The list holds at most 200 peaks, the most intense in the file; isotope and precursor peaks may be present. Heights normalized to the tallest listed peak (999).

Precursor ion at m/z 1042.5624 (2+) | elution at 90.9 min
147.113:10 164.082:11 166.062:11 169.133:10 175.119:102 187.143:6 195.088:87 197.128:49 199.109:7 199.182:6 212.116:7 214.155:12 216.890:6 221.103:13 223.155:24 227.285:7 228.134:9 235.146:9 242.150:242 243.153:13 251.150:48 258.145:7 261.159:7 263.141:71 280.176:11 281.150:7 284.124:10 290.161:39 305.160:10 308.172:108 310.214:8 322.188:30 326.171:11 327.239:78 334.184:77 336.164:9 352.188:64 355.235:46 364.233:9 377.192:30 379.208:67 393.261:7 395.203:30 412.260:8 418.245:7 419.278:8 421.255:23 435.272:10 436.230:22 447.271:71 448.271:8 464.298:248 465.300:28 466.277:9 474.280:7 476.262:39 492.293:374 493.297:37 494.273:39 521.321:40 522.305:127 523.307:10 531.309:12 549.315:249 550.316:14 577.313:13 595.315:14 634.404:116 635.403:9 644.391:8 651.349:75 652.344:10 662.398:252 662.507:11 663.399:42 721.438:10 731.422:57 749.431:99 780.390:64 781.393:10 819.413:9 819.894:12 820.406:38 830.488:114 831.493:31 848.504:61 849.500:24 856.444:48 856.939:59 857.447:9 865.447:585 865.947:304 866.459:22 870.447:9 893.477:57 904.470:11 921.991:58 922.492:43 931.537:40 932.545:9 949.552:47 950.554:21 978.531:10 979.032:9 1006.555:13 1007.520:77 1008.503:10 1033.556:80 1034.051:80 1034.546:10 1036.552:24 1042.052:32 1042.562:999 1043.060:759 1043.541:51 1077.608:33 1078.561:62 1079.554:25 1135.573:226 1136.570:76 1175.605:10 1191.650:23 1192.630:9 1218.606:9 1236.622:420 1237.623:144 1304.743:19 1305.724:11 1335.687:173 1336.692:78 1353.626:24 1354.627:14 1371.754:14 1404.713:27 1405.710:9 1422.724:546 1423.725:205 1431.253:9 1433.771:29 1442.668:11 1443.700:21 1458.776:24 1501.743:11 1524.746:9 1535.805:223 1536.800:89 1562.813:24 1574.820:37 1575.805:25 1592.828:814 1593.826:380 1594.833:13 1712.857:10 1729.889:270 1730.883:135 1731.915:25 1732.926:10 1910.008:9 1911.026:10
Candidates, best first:
#1 AGLIHGLSVTGANIEESLFR (very strong)
PTMs: none; Elemental formula: C92H150N26O29; Precursor mass error: +1.9 ppm; Intensity explained: 89%; Bonds covered: 18 of 19; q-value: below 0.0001; Protein's organism: Myxococcus xanthus; Order not shown by the fragments: A1-G2
What each peak is:
* 1042.562 = prec^2
* 1592.828 = y15
* 1043.060 = prec^2 iso1
* 865.447 = y16^2
* 1422.724 = y13
* 1236.622 = y11
* 1593.826 = y15 iso1
* 492.293 = b5
* 865.947 = y16^2 iso1
* 1729.889 = y16
* 662.398 = b7
* 549.315 = b6
* 464.298 = a5
* 242.150 = b3
* 1135.573 = y10
* 1535.805 = y14
* 1423.725 = y13 iso1
* 1335.687 = y12
* 1237.623 = y11 iso1
* 1730.883 = y16 iso1
* 522.305 = y4
* 634.404 = a7
* 830.488 = b9-H2O
* 308.172 = internal-IHG
* 175.119 = y1
* 749.431 = b8
* 1536.800 = y14 iso1
* 195.088 = internal-HG
* 1034.051 = prec-H2O^2 iso1
* 1033.556 = prec-H2O^2
* 1336.692 = y12 iso1
* 327.239 = a4
* 1007.520 = y8
* 1136.570 = y10 iso1
* 651.349 = y5
* 780.390 = y6
* 1078.561 = y9
* 848.504 = b9
* 856.939 = y16-NH3^2
* 921.991 = y17^2
* 731.422 = b8-H2O
* 893.477 = y7
* 251.150 = internal-IH
* 856.444 = y16-H2O^2
* 949.552 = b10
* 355.235 = b4
* 922.492 = y17^2 iso1
* 663.399 = b7 iso1
* 521.321 = a6
* 931.537 = b10-H2O
* 493.297 = b5 iso1
* 1574.820 = y15-H2O
* 1077.608 = b12
* 831.493 = b9-H2O iso1
* 322.188 = y2
* 395.203 = internal-HGLS
* 1433.771 = b15
* 465.300 = a5 iso1
* 1404.713 = y13-H2O
* 1562.813 = b16
* 223.155 = internal-IH-CO
* 849.500 = b9 iso1
* 421.255 = internal-GLIH
* 1191.650 = b13
* 950.554 = b10 iso1
* 1304.743 = b14
* 550.316 = b6 iso1
* 243.153 = b3 iso1
* 1594.833 = y15 iso2
* 531.309 = b6-H2O
* 214.155 = a3
* 305.160 = y2-NH3
* 978.531 = y18^2
* 435.272 = y3
* 1712.857 = y16-NH3
* 721.438 = a8
* 781.393 = y6 iso1
* 1034.546 = prec-H2O^2 iso2
* 1911.026 = b19 iso1
* 523.307 = y4 iso1
* 228.134 = internal-NI
* 979.032 = y18^2 iso1
* 1218.606 = y11-H2O
* 1910.008 = b19
* 635.403 = a7 iso1
* 1405.710 = y13-H2O iso1
* 857.447 = y16-NH3^2 iso1
* 466.277 = b10-H2O^2
* 932.545 = b10-H2O iso1
* 364.233 = internal-LIH
* 644.391 = b7-H2O
* 258.145 = internal-GLS
* 474.280 = b5-H2O
* 418.245 = y3-NH3
* 261.159 = internal-LF

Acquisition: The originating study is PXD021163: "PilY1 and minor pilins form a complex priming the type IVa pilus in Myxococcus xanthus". Species of origin: Myxococcus xanthus DK 1622. The sample: strain: DK1622 derivative. Enzymatic digestion was performed using trypsin. Acquired on Q Exactive.